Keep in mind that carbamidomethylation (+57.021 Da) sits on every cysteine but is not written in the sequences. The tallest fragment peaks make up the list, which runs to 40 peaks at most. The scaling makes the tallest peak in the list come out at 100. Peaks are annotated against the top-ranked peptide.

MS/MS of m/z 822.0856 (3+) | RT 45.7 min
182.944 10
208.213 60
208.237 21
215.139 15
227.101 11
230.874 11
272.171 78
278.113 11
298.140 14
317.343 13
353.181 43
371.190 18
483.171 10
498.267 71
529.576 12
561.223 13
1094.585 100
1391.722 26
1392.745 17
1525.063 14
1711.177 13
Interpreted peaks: 272.171: y2 +PR, 498.267: y4 +PE, 1094.585: y10, 1391.722: y13 +PEA, 371.190: b3 +ELQ, 353.181: b3-H2O, 215.139: a2, 227.101: int PE, 298.140: int PEA
Ranked matches:
- ELQAEATVSGSPEAPGTNKVPEPR (tentative, 60%)
Neutral mass: 2463.235 Da

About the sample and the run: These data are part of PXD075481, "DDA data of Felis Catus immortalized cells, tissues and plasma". Origin (species): Felis catus. Recorded for this sample: material: brain tissue; health: healthy. The peptides result from digestion with trypsin. MS2 spectra: HCD, acquired on Q Exactive HF.